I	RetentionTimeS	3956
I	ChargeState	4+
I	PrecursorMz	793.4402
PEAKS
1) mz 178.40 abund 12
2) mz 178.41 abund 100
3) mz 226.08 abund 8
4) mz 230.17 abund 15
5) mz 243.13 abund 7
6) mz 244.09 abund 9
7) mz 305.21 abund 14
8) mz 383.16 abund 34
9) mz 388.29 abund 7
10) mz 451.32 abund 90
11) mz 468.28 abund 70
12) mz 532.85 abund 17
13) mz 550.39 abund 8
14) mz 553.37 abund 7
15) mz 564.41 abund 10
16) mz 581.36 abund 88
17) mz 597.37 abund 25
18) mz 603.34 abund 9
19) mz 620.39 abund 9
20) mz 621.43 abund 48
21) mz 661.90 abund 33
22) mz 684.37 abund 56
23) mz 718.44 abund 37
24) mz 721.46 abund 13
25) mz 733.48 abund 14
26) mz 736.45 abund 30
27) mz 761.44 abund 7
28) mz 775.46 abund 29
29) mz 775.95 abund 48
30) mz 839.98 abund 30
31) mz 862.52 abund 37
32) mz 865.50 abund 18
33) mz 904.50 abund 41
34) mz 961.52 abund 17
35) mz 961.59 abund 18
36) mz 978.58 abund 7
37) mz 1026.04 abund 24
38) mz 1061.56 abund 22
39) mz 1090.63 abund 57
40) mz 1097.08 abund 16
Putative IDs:
1) (tmtpro)-VDK(tmtpro)IEELDQENEAALEN(deam)GIK(tmtpro)	99%
Modified residues: a TMTpro tag on the N-terminus, a TMTpro tag on K3, deamidation on N17 and a TMTpro tag on K20 | Theoretical neutral mass: 3169.7176 Da | Matched intensity: 48% | Protein: Matrin-3 (MATR3, P43243) | Protein positions: 717-736 | Organism: Homo sapiens | Measured neutral mass: 3169.732 Da
Fragment assignments: internal IE = 243.13, internal DQ = 244.09, intact tag = 305.21, y1 = 451.32, b4++ = 532.85, y2 = 564.41, b5++ = 597.37, y3 = 621.43, b6++ = 661.90, b7++ = 718.44, y4 = 736.45, b8++ = 775.95, b9++ = 839.98, y5 = 865.50, b10++ = 904.50, b11++ = 961.52, y6 = 978.58, b12++ = 1026.04, b13++ = 1061.56, b14++ = 1097.08

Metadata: The sample is from Homo sapiens. The proteins underwent trypsin digestion. Note that the data were acquired on Orbitrap Fusion Lumos with HCD fragmentation.